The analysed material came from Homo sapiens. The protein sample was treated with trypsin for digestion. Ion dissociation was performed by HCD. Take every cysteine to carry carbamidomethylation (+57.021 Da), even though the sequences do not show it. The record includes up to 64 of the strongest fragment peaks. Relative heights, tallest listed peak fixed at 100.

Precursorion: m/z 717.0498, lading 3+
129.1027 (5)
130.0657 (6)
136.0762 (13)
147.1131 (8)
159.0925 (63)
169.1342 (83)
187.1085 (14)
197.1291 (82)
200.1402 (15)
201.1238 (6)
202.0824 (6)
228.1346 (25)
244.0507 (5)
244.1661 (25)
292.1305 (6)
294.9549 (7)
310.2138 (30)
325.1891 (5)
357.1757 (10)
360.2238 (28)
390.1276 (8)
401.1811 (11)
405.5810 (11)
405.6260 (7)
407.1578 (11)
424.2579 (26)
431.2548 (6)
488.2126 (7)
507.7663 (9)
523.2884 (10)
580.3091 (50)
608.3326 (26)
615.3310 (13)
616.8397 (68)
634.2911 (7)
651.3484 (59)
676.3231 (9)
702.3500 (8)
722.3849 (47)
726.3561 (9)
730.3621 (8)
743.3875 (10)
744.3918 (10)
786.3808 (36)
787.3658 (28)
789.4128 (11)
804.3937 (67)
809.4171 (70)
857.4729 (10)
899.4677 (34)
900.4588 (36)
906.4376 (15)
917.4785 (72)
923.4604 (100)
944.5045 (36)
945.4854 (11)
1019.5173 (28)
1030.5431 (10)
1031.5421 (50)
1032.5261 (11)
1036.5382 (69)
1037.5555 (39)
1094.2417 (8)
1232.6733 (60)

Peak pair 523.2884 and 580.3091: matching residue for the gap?
For a gap of 57.0207, the match is glycine (G), with residue mass 57.0215.

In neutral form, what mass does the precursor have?
2148.128 Da, from (m/z − 1.00728) × 3.

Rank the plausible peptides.
QVYQDLGIPVLNSAAGYNVK (0.99)

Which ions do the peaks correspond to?
* 147.11 = y1
* 360.22 = y3
* 523.29 = y4
* 580.31 = y5
* 651.35 = y6
* 722.38 = y7
* 809.42 = y8
* 923.46 = y9
* 1036.54 = y10
* 1232.67 = y12
* 616.84 = y12(2+)
* 228.13 = b2
* 634.29 = b5
* 804.39 = b7
* 917.48 = b8
* 129.10 = y1-H2O
* 906.44 = y9-NH3
* 1019.52 = y10-NH3
* 786.38 = b7-H2O
* 787.37 = b7-NH3
* 899.47 = b8-H2O
* 900.46 = b8-NH3
* 200.14 = a2
* 169.13 = PV-CO internal
* 197.13 = PV internal
* 202.08 = NS internal
* 292.13 = YQ internal
* 310.21 = IPV internal
* 357.18 = QDL internal
* 407.16 = YQD internal
* 424.26 = PVLN internal
* 136.08 = immonium Y
Probable co-eluting peptide: DVWSSIQGQWPK (2+), giving y2 244.17, b3 401.18, b4 488.21, y5 615.33, y6 743.39